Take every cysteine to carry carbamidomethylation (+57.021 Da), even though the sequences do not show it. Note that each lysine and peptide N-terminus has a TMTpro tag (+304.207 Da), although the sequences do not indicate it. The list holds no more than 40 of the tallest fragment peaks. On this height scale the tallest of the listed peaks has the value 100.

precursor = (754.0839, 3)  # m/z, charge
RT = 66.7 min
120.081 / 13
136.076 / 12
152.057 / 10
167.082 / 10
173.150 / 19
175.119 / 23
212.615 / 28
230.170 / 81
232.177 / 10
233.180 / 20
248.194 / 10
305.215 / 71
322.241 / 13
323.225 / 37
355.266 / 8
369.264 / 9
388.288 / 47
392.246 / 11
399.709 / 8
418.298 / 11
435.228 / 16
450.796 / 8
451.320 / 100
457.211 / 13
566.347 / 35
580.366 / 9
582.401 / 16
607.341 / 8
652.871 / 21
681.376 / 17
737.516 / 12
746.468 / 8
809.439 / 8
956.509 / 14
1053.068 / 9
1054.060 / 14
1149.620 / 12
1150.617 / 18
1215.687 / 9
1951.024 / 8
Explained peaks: {"451.32": "y1", "305.22": "cleaved tag", "566.35": "y2", "652.87": "b6^2", "681.38": "y3", "956.51": "y5", "120.08": "imm F", "737.52": "b1", "136.08": "imm Y", "369.26": "b1^2", "809.44": "y4", "450.80": "b2^2"}
Top hit: KYTTSDFQDDK - 99%
Modifications: only the fixed ones
Elemental formula: C82[13C]21H161N17[15N]6O32
Calculated mass: 2259.2205 Da
Share of listed intensity explained: 40%
Organism: Mus musculus
Precursor neutral mass: 2259.230 Da

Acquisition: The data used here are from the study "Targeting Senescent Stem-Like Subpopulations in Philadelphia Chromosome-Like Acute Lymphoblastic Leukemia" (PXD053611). Species: Mus musculus. Sample details: run type: fraction series; material: leukemia cells from xenograft; health: CRLF2-rearranged Ph-like B-cell acute lymphoblastic leukemia; treatment: ruxolitinib in vivo; extract: TiO2 phosphopeptide enrichment; mixed channels: ruxolitinib 0, 3, 7, 28, 56 days in two xenograft models; fraction: 18. Digestion: trypsin. The spectra come from Q Exactive HF, and fragmentation was by HCD.